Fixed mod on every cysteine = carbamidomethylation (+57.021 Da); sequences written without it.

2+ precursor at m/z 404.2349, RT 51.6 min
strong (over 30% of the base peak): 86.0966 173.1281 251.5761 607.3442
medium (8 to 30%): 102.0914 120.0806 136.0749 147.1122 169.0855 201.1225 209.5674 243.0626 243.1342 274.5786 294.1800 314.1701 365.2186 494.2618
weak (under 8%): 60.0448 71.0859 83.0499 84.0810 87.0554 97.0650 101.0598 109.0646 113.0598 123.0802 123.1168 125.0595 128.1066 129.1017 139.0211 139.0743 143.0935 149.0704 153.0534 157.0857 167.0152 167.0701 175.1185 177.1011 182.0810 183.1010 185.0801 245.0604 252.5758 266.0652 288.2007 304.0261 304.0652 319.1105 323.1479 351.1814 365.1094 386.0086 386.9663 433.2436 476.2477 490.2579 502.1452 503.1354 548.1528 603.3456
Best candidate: SILEAFK [possible]; else SLIEAFK [possible]; else SILEFAK [unlikely]
Observed mass: 806.455 Da
Annotation, assuming the first: a1 60.0448, immonium K-NH3 84.0810, immonium L/I 86.0966, immonium F 120.0806, y1-H2O 129.1017, y1 147.1122, a2 173.1281, b2 201.1225, internal LE 243.1342, y2 294.1800, internal LEA 314.1701, y3 365.2186, y4-H2O 476.2477, y4 494.2618, y5 607.3442

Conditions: The sample originates from Toxoplasma gondii. Proteins were subjected to digestion with trypsin. Data acquired on Q Exactive HF.